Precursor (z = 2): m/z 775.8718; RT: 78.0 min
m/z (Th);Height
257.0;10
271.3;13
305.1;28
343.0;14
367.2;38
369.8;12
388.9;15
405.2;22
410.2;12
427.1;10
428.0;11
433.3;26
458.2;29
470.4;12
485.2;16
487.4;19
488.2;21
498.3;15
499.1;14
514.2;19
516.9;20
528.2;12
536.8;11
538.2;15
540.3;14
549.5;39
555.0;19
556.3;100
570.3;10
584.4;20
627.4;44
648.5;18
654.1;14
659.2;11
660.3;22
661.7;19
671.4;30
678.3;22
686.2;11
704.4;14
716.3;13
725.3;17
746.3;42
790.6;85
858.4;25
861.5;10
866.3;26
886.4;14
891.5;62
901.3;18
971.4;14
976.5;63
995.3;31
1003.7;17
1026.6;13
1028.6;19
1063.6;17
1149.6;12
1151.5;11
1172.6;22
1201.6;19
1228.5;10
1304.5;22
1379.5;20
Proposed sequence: VEC(cam)WGEYAPSKPK
P(correct): 98%
Modifications: carbamidomethylation on C3; Calculated monoisotopic mass: 1549.7235 Da; Precursor error: +3.6 ppm; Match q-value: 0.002; Order taken from the database: V1-W4, G5-E6, P9-K13
Fragment assignments: 556.3 y(5), 627.4 y(6), 790.6 y(7), 976.5 y(9), 995.3 b(8), 1151.5 a(10)

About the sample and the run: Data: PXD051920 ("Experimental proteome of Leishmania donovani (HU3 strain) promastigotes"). Sample source (organism): Leishmania donovani. Deep proteome profiling of Leishmania donovani HU3 promastigotes used for proteogenomic re-annotation of the genome, including new protein-coding genes, N-terminal extensions and post-translational modifications. A single cultured sample was digested by different procedures (S-Trap or in-gel, trypsin or chymotrypsin) and analysed by LC-MS/MS; there are no experimental groups. Conditions of this sample: strain: HU3; material: promastigote cells; time: mid-logarithmic growth phase; medium: RPMI with 10% fetal bovine serum and hemin. Proteins were digested with trypsin. The peptides were measured on LTQ Orbitrap Velos. Fragments were measured at unit resolution, so match them within 0.5 m/z.